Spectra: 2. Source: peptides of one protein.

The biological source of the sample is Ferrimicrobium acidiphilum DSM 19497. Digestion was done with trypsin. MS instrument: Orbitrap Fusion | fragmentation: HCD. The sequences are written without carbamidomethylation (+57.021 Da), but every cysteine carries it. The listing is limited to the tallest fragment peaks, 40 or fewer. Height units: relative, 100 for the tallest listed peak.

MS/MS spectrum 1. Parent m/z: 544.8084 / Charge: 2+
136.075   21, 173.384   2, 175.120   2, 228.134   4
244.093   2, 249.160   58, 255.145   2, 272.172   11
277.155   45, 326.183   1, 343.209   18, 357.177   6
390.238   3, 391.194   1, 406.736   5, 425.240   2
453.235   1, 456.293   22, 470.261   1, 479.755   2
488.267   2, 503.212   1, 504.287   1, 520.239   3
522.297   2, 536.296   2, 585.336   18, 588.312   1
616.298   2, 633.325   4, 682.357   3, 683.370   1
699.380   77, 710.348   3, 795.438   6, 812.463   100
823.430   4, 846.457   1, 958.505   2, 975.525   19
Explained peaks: y1 at 175.120, y2 at 272.172, y3 at 343.209, y4 at 456.293, y5 at 585.336, y6 at 699.380, y7 at 812.463, y7²⁺ at 406.736, y8 at 975.525, y8²⁺ at 488.267, b2 at 277.155, b3 at 390.238, b4 at 504.287, b5 at 633.325, y2-NH3 at 255.145, y3-NH3 at 326.183, y6-NH3 at 682.357, y7-NH3 at 795.438, y8-NH3 at 958.505, y8-NH3²⁺ at 479.755, b5-NH3 at 616.298, a2 at 249.160, prec-NH3²⁺ at 536.296, int IN at 228.134, int NE at 244.093, int INE at 357.177, int INEI at 470.261, int YINE at 520.239, Imm-Y at 136.075
Peptide call: LYINEIAPR
Certainty: almost certain

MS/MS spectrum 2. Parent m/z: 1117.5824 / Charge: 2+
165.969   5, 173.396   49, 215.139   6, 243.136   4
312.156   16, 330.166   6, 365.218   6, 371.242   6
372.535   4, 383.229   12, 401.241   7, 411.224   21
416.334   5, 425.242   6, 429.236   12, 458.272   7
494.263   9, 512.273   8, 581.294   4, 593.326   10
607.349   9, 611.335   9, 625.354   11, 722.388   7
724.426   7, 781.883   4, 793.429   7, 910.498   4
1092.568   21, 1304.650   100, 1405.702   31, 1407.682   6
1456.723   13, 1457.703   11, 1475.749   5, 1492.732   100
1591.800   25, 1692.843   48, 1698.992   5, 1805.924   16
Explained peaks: y3 at 371.242, y4 at 458.272, y6 at 722.388, y7 at 793.429, y10 at 1092.568, y12 at 1304.650, y13 at 1405.702, y14 at 1492.732, y15 at 1591.800, y16 at 1692.843, y17 at 1805.924, b2 at 243.136, b3 at 330.166, b4 at 429.236, b3-H2O at 312.156, b4-H2O at 411.224, b6-H2O at 625.354, b7-H2O at 724.426, a2 at 215.139, a4 at 401.241
Peptide call: EISVITVSTPDGEIATYSPVR
Certainty: almost certain

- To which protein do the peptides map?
  N5-carboxyaminoimidazole ribonucleotide synthase (purK, A0A0D8FUI0).

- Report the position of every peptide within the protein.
  EISVITVSTPDGEIATYSPVR (175-195), LYINEIAPR (248-256).

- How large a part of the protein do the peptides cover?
  The coverage comes to 30 of 358 residues, or 8%.